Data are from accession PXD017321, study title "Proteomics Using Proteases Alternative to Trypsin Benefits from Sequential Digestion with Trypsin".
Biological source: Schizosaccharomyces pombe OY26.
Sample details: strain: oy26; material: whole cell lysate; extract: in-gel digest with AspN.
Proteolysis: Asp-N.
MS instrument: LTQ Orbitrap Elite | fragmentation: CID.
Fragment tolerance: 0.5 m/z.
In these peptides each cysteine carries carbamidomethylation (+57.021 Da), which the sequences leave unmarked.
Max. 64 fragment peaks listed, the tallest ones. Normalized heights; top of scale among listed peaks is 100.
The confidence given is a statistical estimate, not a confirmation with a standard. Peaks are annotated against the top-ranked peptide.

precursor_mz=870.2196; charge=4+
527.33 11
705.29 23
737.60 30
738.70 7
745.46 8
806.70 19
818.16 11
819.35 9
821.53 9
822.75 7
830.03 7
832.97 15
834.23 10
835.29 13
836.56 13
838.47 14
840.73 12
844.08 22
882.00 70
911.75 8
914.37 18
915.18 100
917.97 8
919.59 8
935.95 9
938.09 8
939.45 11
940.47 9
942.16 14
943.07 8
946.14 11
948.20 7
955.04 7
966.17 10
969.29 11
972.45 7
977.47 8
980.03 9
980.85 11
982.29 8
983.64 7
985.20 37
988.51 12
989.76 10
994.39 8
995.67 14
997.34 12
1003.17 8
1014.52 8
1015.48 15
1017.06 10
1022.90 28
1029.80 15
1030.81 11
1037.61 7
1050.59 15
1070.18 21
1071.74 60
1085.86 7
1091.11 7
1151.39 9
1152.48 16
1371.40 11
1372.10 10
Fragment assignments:
y(6) 527.33
y(8) +PI 737.60
y(9) +V 836.56
b(19) 2+ 1029.80
b(23) 3+ 844.08
b(25) 2+ +LV 1371.40
b(18) 2+ or y(28) 3+ 980.03
y(8) 13C 738.70
Possible sequences:
#1 DRVGLIHSLATM(+15.99)PTHPESVPFNLLVPIPGTPVG | 90%
Theoretical neutral mass: 3476.8490 Da; Mass error: +0.1 ppm; Intensity explained: 12%; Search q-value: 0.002; Source protein: Biotin synthase (bio2, O59778); Location: 219-251; Organism: Schizosaccharomyces pombe; Residues whose order the peaks leave open: D1-V19, P20-L23, P26-I27, P28-G33